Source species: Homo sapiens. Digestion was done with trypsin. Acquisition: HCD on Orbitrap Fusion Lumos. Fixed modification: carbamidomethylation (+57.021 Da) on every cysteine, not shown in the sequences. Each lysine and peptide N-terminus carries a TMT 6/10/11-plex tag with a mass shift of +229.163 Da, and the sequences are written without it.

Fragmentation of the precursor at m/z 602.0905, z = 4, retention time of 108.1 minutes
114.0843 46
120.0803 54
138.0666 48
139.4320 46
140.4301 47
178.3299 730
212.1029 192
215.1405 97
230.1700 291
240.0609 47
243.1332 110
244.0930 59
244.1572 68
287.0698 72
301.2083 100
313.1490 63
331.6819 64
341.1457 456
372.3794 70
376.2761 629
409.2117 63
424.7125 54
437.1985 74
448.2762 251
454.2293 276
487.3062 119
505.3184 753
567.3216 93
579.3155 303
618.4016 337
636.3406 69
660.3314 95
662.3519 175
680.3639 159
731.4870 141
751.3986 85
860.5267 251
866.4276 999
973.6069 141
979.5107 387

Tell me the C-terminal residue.
K, that is, lysine.

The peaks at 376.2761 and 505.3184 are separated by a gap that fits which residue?
The distance between the peaks is 129.0423, which fits the residue mass of glutamate (E), 129.0426.

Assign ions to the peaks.
120.08 -> imm(F), 212.10 -> internal-PN, 215.14 -> internal-EL-CO, 230.17 -> intact tag, 243.13 -> internal-EL, 244.09 -> internal-NE, 244.16 -> y2-H2O++, 301.21 -> b1, 341.15 -> internal-PNE, 376.28 -> y1, 448.28 -> b2, 454.23 -> internal-LPNE, 487.31 -> y6++, 505.32 -> y2, 579.32 -> b3, 618.40 -> y3, 662.35 -> b4-H2O, 680.36 -> b4, 731.49 -> y4, 751.40 -> b5, 860.53 -> y5, 866.43 -> b6, 973.61 -> y6, 979.51 -> b7

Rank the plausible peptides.
AFMTADLPNELIELLEK
Confidence: 0.99
Alternatives: none found